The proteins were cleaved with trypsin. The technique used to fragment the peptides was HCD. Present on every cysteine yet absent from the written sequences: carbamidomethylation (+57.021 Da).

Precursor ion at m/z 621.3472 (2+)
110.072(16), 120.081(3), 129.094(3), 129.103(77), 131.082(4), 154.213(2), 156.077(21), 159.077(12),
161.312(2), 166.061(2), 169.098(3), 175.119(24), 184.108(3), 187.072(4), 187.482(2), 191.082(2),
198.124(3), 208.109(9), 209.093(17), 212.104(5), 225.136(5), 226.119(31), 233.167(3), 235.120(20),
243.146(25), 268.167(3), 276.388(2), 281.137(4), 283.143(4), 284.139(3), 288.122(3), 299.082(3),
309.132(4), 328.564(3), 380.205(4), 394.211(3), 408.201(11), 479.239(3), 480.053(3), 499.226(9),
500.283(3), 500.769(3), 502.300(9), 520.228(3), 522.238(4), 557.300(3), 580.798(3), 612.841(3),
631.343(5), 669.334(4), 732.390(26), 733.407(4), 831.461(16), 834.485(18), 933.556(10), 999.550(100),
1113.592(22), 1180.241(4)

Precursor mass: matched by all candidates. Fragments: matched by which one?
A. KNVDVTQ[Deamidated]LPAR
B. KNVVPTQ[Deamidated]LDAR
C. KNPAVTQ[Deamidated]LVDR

Chosen: C (KNPAVTQ[Deamidated]LVDR). A count of matched b and y ions gives 6 for A, 6 for B and 10 for C.

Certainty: secure
Annotated peaks: y_1 (175.119) | y_4 (502.300) | y_5 (631.343) | y_6 (732.390) | y_7 (831.461) | y_9 (999.550) | y_9^2 (500.283) | y_10 (1113.592) | y_10^2 (557.300) | b_2 (243.146) | b_2-H2O (225.136) | b_2-NH3 (226.119) | b_4-NH3 (394.211) | parent-NH3^2 (612.841) | int. PA (169.098) | int. NP-CO (184.108) | int. NP (212.104) | int. PAV (268.167) | int. NPA (283.143)